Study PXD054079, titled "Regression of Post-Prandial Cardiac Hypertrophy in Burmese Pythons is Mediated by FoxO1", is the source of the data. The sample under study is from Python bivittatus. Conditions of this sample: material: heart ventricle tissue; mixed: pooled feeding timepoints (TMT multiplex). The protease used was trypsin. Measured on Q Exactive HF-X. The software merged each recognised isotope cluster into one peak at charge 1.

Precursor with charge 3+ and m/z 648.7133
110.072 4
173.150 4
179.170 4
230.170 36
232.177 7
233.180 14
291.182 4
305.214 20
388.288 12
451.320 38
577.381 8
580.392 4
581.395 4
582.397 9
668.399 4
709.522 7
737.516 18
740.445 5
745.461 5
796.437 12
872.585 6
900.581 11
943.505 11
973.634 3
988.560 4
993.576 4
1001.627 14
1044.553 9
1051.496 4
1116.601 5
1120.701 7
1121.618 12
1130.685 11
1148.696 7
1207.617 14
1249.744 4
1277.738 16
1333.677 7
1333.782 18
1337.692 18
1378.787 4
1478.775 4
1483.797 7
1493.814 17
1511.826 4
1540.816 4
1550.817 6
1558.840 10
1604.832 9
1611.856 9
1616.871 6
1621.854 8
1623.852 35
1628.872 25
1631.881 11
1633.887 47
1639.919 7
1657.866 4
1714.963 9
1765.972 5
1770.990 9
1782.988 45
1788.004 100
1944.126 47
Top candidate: [TMTpro]-K[TMTpro]YTFETDK[TMTpro] 99%
Error: -0.3 ppm
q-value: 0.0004
Source protein: Titin (TTN, A0A9F5I8Y1)
Species: Python bivittatus
Order not shown by the fragments: none
Explained peaks: 451.320 (y_1) | 796.437 (y_4) | 943.505 (y_5) | 1044.553 (y_6) | 1207.617 (y_7) | 737.516 (b_1) | 900.581 (b_2) | 1001.627 (b_3) | 1148.696 (b_4) | 1277.738 (b_5) | 1378.787 (b_6) | 1493.814 (b_7) | 1130.685 (b_4-18) | 709.522 (a_1) | 872.585 (a_2) | 973.634 (a_3) | 1120.701 (a_4) | 1249.744 (a_5) | 1944.126 (precursor) | 305.214 (cleaved tag)